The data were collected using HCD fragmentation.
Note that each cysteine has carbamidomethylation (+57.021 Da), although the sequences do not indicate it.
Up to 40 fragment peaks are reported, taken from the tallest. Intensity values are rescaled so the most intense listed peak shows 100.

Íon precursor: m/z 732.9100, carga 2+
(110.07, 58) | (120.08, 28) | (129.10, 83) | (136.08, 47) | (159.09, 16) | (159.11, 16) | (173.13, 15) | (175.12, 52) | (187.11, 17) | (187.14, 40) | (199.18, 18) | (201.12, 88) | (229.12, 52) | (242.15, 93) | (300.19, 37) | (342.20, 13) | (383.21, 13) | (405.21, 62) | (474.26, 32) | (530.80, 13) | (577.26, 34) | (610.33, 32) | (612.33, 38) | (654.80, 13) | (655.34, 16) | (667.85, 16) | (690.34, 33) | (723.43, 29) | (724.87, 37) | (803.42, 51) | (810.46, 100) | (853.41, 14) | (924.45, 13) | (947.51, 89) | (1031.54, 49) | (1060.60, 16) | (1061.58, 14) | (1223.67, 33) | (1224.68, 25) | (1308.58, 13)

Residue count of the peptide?
Its length is 12 residues.

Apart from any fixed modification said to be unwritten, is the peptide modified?
Nope.

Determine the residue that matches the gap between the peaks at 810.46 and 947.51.
Observed difference: 137.05. Matching residue: histidine (H). Residue mass: 137.06.

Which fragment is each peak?
810.46 -> y7; 242.15 -> b2; 947.51 -> y8; 201.12 -> internal-SI; 405.21 -> b3; 110.07 -> imm. H; 175.12 -> y1; 136.08 -> imm. Y; 612.33 -> y10^2+; 1223.67 -> y10; 474.26 -> y8^2+; 610.33 -> y5; 723.43 -> y6; 1060.60 -> y9; 667.85 -> y11-NH3^2+; 655.34 -> b5; 173.13 -> internal-SI-CO; 383.21 -> y3; 530.80 -> y9^2+

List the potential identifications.
1. IQYLHSINIAHR (0.99)

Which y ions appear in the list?
y1, y3, y5, y6, y7, y8, y9 and y10.

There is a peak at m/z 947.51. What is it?
Identity of m/z 947.51: y8 - the last 8 residues (HSINIAHR), charge 1+.

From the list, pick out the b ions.
b2, b3 and b5.

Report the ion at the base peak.
mz=810.46; ion=y7; description=the last 7 residues (SINIAHR), charge 1+